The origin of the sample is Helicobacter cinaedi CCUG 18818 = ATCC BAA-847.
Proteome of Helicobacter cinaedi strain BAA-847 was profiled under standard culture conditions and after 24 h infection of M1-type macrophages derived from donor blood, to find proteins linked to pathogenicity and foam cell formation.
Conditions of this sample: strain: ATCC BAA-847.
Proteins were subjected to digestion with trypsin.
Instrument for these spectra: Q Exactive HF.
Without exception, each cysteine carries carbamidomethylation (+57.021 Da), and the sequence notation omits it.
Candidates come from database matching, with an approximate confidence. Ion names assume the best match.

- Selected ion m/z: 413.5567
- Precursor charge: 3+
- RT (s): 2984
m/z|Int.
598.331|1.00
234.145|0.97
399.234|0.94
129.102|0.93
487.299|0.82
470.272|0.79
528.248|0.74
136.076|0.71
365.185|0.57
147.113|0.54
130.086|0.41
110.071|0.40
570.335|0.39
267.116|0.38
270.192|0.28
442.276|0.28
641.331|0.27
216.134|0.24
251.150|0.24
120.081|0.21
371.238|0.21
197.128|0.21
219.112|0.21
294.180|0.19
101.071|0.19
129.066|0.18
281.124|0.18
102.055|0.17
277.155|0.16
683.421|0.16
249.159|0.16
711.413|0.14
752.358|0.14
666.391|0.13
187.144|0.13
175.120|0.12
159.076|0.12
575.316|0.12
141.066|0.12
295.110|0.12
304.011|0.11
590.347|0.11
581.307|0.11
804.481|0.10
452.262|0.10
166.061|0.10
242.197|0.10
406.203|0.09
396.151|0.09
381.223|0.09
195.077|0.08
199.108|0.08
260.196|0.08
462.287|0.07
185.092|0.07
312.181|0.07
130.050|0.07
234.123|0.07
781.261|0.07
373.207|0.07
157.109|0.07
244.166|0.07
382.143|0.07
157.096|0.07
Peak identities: 147.11: y1, 234.15: y2, 365.19: y3, 528.25: y4, 641.33: y5, 270.19: b2, 399.23: b3, 470.27: b4, 598.33: b5, 711.41: b6, 129.10: y1-H2O, 130.09: y1-NH3, 216.13: y2-H2O, 752.36: y6-NH3, 381.22: b3-H2O, 452.26: b4-H2O, 581.31: b5-NH3, 242.20: a2, 371.24: a3, 442.28: a4, 570.34: a5, 683.42: a6, 249.16: internal IY-CO, 267.12: internal YM-CO, 277.16: internal IY, 295.11: internal YM, 382.14: internal YMS, 101.07: imm. Q, 102.06: imm. E, 136.08: imm. Y
Ranking:
1) RIEAQIYMSK	near certain, 99%
Theoretical neutral mass: 1237.6489 Da
Precursor mass error: -0.5 ppm
Explained intensity: 70%
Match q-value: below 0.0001
Neutral mass: 1237.648 Da